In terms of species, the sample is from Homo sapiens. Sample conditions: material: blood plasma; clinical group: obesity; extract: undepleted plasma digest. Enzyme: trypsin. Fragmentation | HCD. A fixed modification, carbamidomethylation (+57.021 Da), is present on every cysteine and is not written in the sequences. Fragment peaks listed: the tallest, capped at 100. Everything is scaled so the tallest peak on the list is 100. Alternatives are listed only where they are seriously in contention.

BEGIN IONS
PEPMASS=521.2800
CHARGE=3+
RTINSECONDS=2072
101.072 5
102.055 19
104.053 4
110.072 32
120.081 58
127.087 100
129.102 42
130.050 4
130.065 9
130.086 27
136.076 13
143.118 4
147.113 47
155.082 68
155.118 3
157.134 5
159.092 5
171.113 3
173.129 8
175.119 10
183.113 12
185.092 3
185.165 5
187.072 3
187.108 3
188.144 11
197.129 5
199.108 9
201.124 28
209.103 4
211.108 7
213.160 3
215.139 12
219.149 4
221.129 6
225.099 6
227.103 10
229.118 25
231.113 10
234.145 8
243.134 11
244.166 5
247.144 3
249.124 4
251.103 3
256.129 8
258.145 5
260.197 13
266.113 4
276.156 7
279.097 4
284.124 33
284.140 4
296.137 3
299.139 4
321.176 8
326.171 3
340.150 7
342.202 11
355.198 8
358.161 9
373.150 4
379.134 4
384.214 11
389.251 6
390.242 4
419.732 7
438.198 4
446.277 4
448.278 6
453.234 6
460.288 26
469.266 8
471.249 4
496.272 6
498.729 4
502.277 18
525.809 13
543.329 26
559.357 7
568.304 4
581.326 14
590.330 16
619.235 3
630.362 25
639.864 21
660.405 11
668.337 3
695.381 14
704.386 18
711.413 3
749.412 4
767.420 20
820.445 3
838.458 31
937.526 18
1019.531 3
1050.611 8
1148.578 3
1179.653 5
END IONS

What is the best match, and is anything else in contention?
1. GPEVQ(+0.98)LVAHSPWLK (0.90)

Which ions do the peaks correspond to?
147.113 -> y1+, 260.197 -> y2+, 446.277 -> y3+, 543.329 -> y4+, 630.362 -> y5+, 767.420 -> y6+, 384.214 -> y6++, 838.458 -> y7+, 419.732 -> y7++, 937.526 -> y8+, 469.266 -> y8++, 1050.611 -> y9+, 525.809 -> y9++, 1179.653 -> y10+, 590.330 -> y10++, 639.864 -> y11++, 704.386 -> y12++, 502.277 -> y13+++, 155.082 -> b2+, 284.124 -> b3+, 129.102 -> y1-H2O+, 130.086 -> y1-NH3+, 749.412 -> y6-H2O+, 820.445 -> y7-H2O+, 581.326 -> y10-H2O++, 695.381 -> y12-H2O++, 266.113 -> b3-H2O+, 127.087 -> a2+, 256.129 -> a3+, 143.118 -> internal VA-CO, 171.113 -> internal VA, 185.092 -> internal SP, 185.165 -> internal LV-CO, 199.108 -> internal PE-CO, 201.124 -> internal EV-CO, 209.103 -> internal AH, 211.108 -> internal EV-H2O, 213.160 -> internal LV, 215.139 -> internal Q(+0.98)L-CO, 225.099 -> internal HS, 227.103 -> internal PE, 229.118 -> internal EV, 243.134 -> internal Q(+0.98)L, 284.140 -> internal PW, 296.137 -> internal AHS, 326.171 -> internal PEV, 340.150 -> internal EVQ(+0.98)-H2O, 342.202 -> internal VQ(+0.98)L, 358.161 -> internal EVQ(+0.98), 471.249 -> internal EVQ(+0.98)L, 102.055 -> imm(E), 110.072 -> imm(H), 159.092 -> imm(W)